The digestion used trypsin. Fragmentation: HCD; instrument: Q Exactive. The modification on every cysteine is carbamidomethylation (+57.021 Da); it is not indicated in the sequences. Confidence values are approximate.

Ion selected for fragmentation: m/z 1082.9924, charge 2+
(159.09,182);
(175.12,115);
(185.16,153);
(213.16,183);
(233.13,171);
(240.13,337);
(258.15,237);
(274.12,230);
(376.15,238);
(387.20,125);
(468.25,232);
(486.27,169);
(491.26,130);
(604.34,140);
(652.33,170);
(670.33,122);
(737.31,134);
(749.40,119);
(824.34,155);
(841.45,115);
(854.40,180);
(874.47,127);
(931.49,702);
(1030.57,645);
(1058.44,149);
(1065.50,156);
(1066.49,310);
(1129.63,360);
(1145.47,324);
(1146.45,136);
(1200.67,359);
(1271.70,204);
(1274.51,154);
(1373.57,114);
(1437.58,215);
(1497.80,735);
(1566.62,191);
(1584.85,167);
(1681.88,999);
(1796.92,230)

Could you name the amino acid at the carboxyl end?
Residue: lysine (K).

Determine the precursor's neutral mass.
2163.970 Da, which is the difference m/z − 1.00728 multiplied by 2.

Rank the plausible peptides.
IVSWLEYESSFSGEEM[+15.9949]QK (almost certain, 99%)

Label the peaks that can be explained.
ion	m/z
y6	737.31
y7	824.34
y9	1058.44
y10	1145.47
y11	1274.51
y12	1437.58
y13	1566.62
b2	213.16
b4	486.27
y2-NH3	258.15
a2	185.16
SWL internal	387.20
immonium W	159.09